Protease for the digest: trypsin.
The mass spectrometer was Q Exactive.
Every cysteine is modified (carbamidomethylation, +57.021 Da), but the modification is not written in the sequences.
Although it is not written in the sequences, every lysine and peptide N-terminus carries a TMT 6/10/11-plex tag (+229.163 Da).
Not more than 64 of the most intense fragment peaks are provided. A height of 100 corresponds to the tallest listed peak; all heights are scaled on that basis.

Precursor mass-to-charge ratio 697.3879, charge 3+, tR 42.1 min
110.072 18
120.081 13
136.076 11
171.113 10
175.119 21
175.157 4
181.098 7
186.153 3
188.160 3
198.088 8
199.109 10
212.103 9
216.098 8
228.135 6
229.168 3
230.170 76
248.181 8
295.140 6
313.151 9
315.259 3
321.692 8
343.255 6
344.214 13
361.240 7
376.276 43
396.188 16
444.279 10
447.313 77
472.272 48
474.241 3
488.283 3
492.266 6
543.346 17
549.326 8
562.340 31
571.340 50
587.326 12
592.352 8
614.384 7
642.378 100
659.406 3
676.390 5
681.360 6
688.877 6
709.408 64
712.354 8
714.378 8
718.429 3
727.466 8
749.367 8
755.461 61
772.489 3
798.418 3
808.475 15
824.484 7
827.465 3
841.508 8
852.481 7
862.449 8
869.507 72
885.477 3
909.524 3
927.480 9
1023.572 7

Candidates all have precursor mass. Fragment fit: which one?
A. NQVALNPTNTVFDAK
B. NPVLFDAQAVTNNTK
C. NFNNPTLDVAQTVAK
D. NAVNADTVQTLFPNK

A

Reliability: confident
Ion assignments:
- b(4), 642.378
- y(2), 447.313
- intact tag, 230.170
- b(6), 869.507
- y(4), 709.408
- b(5), 755.461
- b(3), 571.340
- b(2), 472.272
- y(1), 376.276
- y(3), 562.340
- a(3), 543.346
- y(5), 808.475
- b(1), 344.214
- immonium F, 120.081
- a(2), 444.279
- VA internal, 171.113
- PT internal, 199.109
- NP internal, 212.103
- NPT internal, 313.151
- TN internal, 216.098
- a(5), 727.466
- TN-H2O internal, 198.088
- a(6), 841.508
- PT-H2O internal, 181.098
- b(6)-NH3, 852.481
- a(4), 614.384
- y(7), 1023.572
- NPT-H2O internal, 295.140
- QV internal, 228.135
- y(6), 909.524